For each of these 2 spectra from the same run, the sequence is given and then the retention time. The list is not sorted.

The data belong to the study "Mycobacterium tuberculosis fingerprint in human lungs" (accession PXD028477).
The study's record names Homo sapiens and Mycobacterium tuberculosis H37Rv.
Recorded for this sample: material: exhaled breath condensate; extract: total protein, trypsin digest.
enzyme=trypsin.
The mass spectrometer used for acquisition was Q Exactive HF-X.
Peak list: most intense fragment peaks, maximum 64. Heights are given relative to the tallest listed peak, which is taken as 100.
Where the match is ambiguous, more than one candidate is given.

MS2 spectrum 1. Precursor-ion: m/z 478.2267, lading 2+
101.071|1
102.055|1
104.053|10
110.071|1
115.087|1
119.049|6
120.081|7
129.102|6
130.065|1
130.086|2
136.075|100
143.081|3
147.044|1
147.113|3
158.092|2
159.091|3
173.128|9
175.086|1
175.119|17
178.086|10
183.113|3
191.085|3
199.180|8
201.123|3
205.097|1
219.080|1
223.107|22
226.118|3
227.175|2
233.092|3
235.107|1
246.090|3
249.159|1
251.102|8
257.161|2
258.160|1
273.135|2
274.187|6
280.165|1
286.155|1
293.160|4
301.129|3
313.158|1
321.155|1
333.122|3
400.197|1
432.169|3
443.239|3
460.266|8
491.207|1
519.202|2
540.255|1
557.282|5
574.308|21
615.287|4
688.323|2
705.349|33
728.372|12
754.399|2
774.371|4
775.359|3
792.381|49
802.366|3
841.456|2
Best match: YAM(ox)NWVR (confident, 99%)
Fragment annotation: immonium M (104.05), immonium Y (136.08), y1-NH3 (158.09), immonium W (159.09), y1 (175.12), internal AM(ox)-CO (191.09), internal AM(ox) (219.08), b2 (235.11), y2-NH3 (257.16), internal WV-CO (258.16), internal NW-CO (273.14), y2 (274.19), internal WV (286.16), internal NW (301.13), internal AM(ox)N (333.12), internal NWV (400.20), y3-NH3 (443.24), y3 (460.27), internal AM(ox)NW (519.20), y4-NH3 (557.28), y4 (574.31), y6-NH3 (775.36), y6 (792.38)
Recorded at 33.4 min

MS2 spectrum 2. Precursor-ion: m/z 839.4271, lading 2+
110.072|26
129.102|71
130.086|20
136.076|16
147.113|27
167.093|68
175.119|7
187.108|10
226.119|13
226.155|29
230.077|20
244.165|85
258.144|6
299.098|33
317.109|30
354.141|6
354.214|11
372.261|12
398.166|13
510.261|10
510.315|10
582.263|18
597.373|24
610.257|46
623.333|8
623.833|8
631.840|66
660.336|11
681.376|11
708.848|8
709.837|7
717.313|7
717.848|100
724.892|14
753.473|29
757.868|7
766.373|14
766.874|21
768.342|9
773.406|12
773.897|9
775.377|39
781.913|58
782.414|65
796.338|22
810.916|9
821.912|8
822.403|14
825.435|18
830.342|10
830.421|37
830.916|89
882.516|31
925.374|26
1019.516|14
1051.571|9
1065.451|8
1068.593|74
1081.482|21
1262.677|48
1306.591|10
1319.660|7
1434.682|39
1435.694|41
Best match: DNSVH(cam)WERPQKPK (probable, 90%)
Fragment annotation: immonium H (110.07), y1-H2O (129.10), y1-NH3 (130.09), y1 (147.11), internal SV (187.11), internal PQ (226.12), y2-H2O (226.16), b2 (230.08), y2 (244.17), b3-H2O (299.10), b3 (317.11), internal PQK (354.21), y3 (372.26), b4-H2O (398.17), internal RPQK (510.32), a5 (582.26), y5 (597.37), b5 (610.26), y9-NH3++ (623.33), y9-NH3++ M+1 (623.83), y9++ (631.84), y10++ (681.38), b11-H2O++ (708.85), b11++ (717.85), y11++ (724.89), y6 (753.47), b12-NH3++ (757.87), b12++ (766.37), b12++ M+1 (766.87), a6 (768.34), y12-NH3++ (773.41), y12++ (781.91), y12++ M+1 (782.41), b6 (796.34), precursor-H2O++ (830.42), precursor-NH3++ (830.92), y7 (882.52), b7 (925.37), y8-NH3 (1051.57), y8 (1068.59), b8 (1081.48), y9 (1262.68), b10 (1306.59), b11 (1434.68), b11 M+1 (1435.69)
Recorded at 16.5 min